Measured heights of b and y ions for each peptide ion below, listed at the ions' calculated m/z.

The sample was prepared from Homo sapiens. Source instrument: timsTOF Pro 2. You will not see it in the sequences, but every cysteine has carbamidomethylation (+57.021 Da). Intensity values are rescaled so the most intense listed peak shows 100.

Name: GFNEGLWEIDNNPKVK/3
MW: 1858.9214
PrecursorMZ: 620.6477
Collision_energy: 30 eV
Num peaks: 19
319.140 4 b3
448.183 39 b4
464.267 11 y8^2+
471.329 28 y4
528.788 52 y9^2+
585.372 11 y5
618.288 46 b6
621.828 38 y10^2+
678.370 31 y11^2+
699.415 21 y6
706.880 30 y12^2+
771.402 25 y13^2+
804.367 23 b7
814.442 36 y7
828.423 100 y14^2+
927.526 37 y8
933.410 16 b8
1056.568 24 y9
1242.648 15 y10

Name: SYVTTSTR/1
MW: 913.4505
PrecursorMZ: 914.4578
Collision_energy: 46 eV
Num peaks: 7
251.103 100 b2
350.171 49 b3
363.199 21 y3
451.219 39 b4
565.294 39 y5
664.362 33 y6
827.426 40 y7

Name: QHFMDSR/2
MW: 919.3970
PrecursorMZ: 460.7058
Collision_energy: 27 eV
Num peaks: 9
262.151 22 y2
377.178 27 y3
413.193 13 b3
508.218 32 y4
544.234 15 b4
655.287 100 y5
659.261 14 b5
746.293 5 b6
792.346 10 y6

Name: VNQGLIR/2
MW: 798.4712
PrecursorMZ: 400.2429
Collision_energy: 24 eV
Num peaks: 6
288.203 11 y2
399.199 9 b4
401.287 24 y3
458.309 27 y4
586.367 100 y5
700.410 95 y6